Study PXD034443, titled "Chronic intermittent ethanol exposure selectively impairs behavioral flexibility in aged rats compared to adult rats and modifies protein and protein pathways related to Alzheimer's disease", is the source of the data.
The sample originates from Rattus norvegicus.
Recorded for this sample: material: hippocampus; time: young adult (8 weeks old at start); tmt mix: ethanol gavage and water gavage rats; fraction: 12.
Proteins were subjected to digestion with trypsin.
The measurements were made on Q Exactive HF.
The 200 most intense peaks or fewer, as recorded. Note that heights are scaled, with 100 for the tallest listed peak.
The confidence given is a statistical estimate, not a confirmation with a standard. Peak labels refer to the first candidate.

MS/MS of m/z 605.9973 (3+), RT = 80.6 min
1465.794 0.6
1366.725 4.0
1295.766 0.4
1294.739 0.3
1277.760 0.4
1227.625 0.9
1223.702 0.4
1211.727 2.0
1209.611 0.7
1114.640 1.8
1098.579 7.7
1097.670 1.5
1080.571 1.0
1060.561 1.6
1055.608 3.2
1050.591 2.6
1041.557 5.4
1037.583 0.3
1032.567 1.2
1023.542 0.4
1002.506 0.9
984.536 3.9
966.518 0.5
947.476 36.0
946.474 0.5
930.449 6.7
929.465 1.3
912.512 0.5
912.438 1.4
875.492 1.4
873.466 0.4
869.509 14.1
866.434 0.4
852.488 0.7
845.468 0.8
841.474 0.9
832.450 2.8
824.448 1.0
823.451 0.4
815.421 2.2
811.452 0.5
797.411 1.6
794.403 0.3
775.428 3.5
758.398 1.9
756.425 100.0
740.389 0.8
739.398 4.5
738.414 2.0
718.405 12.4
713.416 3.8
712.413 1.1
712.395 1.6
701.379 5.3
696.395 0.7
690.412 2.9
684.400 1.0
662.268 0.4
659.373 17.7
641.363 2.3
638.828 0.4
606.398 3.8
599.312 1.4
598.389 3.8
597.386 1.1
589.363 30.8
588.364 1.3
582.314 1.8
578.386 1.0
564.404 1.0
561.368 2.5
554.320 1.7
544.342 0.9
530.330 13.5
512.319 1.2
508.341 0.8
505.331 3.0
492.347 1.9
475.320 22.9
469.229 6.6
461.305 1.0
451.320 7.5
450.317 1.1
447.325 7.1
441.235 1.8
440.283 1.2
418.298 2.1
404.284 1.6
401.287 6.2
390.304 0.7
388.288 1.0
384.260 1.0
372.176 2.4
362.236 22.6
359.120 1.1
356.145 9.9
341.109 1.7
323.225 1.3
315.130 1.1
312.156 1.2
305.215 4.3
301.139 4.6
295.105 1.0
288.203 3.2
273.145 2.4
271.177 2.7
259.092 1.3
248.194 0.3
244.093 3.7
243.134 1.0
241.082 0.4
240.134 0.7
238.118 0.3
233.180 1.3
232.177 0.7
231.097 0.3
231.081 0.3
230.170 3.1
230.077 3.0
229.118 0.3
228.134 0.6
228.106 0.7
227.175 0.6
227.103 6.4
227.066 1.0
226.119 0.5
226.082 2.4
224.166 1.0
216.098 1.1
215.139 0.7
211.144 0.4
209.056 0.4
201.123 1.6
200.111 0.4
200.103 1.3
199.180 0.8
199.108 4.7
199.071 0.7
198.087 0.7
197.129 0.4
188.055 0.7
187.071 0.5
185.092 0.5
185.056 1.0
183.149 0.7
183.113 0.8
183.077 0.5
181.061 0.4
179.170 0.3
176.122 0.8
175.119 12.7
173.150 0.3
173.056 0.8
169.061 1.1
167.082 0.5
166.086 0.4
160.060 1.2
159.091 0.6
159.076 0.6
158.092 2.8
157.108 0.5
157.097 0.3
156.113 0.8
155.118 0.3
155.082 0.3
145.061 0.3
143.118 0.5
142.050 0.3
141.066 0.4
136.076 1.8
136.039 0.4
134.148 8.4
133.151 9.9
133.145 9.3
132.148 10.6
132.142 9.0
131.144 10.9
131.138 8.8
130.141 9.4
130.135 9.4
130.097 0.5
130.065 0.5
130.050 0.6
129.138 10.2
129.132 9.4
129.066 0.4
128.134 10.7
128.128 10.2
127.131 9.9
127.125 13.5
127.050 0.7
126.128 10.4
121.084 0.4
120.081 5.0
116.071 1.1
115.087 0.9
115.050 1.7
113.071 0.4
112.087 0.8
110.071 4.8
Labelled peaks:
y1 +R: 175.12
y2 +L: 288.20
y3 +L: 401.29
y4 +E: 530.33
y5 +E: 659.37
y6 +P: 756.43
y7 +L: 869.51
y8 +D: 984.54
y9 +G: 1041.56
y10 +G: 1098.58
y11 +E: 1227.63
b1 +(+304.21)-G: 362.24
b2 +I: 475.32
b3 +N: 589.36
b4 +E: 718.41
b5 +G: 775.43
b6 +G: 832.45
b7 +D: 947.48
b8 +L: 1060.56
y1-H2O: 157.11
y1-NH3: 158.09
y2-NH3: 271.18
y3-NH3: 384.26
y4-H2O: 512.32
y5-H2O: 641.36
y6-H2O: 738.41
y6-NH3: 739.40
y7-NH3: 852.49
y8-H2O: 966.52
y9-H2O: 1023.54
y10-H2O: 1080.57
y11-H2O: 1209.61
b4-NH3: 701.38
b5-NH3: 758.40
b6-NH3: 815.42
b7-H2O: 929.47
b7-NH3: 930.45
a2: 447.33
a3: 561.37
a4: 690.41
a8: 1032.57
internal-GG: 115.05
internal-GD-CO: 145.06
internal-EG-CO: 159.08
internal-EG-H2O: 169.06
internal-GD: 173.06
internal-LP-CO: 183.15
internal-EG: 187.07
internal-PE-CO: 199.11
internal-LL-CO: 199.18
internal-DL-CO: 201.12
internal-LP: 211.14
internal-EL-CO: 215.14
internal-NE-CO: 216.10
internal-NE-H2O: 226.08
internal-PE: 227.10
internal-LL: 227.18
internal-IN: 228.13
internal-DL: 229.12
internal-GGD: 230.08
internal-EE-CO: 231.10
internal-EE-H2O: 241.08
internal-EL: 243.13
internal-NE: 244.09
internal-EE: 259.09
internal-PEE: 356.15
internal-EGGD: 359.12
internal-EEL: 372.18
internal-LPEE: 469.23
internal-PEELL: 582.31
immonium R-NH3: 112.09
intact tag: 305.22
reporter ion: 126.13
reporter ion: 127.13
reporter ion: 127.13
reporter ion: 128.13
reporter ion: 128.13
reporter ion: 129.13
reporter ion: 129.14
reporter ion: 130.14
reporter ion: 130.14
reporter ion: 131.14
reporter ion: 131.14
reporter ion: 132.14
reporter ion: 132.15
reporter ion: 133.15
reporter ion: 133.15
reporter ion: 134.15
y1 iso1: 176.12
internal-PE-CO iso1: 200.11
internal-PE iso1: 228.11
internal-GGD iso1: 231.08
Top hit: (+304.21)-GINEGGDLPEELLR
Confidence: high
Lower-ranked matches: none found
Formula: C72[13C]7H131N19[15N]2O27
Matched intensity: 82%
Bonds covered: 13 of 13
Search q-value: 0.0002
Neutral mass: 1814.970 Da